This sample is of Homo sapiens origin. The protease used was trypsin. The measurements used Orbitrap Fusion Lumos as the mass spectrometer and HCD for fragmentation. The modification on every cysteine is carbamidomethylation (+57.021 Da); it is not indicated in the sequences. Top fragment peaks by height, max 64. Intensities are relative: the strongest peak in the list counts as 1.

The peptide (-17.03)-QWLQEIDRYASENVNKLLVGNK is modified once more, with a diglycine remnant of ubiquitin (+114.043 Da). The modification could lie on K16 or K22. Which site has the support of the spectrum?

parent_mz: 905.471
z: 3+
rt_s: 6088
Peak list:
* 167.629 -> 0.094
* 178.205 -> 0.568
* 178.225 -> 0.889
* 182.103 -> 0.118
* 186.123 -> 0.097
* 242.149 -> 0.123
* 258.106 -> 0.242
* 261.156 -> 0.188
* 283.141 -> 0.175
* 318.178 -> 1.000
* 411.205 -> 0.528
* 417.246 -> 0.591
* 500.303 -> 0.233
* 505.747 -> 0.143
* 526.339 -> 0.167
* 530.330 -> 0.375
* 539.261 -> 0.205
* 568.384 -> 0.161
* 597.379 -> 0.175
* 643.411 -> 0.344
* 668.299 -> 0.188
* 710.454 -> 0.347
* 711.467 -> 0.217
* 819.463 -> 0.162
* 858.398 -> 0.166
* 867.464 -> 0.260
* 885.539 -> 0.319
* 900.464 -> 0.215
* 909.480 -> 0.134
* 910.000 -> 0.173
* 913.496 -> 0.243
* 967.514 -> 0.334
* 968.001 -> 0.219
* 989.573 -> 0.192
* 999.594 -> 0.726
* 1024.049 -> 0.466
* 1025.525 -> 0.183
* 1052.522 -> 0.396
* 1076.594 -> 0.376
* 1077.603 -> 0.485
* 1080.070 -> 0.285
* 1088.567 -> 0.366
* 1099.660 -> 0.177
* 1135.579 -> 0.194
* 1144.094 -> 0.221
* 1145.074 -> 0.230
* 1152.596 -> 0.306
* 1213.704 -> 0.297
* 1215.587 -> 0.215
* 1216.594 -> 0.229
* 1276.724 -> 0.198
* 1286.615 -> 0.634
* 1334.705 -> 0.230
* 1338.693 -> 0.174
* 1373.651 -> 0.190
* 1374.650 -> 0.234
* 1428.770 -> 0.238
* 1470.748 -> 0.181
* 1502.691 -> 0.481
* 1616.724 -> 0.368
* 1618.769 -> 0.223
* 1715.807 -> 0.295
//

The modification is placed on K16, which gives (-17.03)-QWLQEIDRYASENVNK(+114.04)LLVGNK. The modification must be on K16, not on K22, to fit y3 at 318.178, y4 at 417.246 and y5 at 530.330.

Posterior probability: 0.99
Peaks accounted for: {"internal LQ": 242.149, "y2": 261.156, "y3": 318.178, "b3": 411.205, "y4": 417.246, "y8^2+": 500.303, "y5": 530.330, "b4": 539.261, "internal K(+114.04)LLV": 568.384, "y6": 643.411, "b5": 668.299, "b14^2+": 858.398, "y7": 885.539, "y15^2+": 910.000, "y16^2+": 967.514, "y8": 999.594, "y17^2+": 1024.049, "b8": 1052.522, "y18-NH3^2+": 1080.070, "y18^2+": 1088.567, "y19-NH3^2+": 1144.094, "y19^2+": 1152.596, "b9": 1215.587, "b9 isotope": 1216.594, "b10": 1286.615, "b11": 1373.651, "b11 isotope": 1374.650, "y12": 1428.770, "b12": 1502.691, "b13": 1616.724, "b14": 1715.807}